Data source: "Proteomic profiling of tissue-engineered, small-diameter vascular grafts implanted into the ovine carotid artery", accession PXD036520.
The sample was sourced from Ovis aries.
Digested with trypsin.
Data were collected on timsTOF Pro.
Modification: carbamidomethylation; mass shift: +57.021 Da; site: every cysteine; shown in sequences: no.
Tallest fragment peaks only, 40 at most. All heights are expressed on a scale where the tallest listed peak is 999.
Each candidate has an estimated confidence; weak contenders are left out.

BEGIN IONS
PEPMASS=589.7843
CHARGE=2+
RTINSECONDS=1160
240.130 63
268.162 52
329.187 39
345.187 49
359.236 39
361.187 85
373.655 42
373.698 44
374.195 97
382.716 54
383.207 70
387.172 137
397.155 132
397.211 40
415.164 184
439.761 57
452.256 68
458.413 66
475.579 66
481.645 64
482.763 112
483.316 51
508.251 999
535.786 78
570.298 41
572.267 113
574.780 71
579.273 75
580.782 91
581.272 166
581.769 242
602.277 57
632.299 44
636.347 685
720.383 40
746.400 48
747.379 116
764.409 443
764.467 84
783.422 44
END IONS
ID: not identified
Measured neutral mass: 1177.554 Da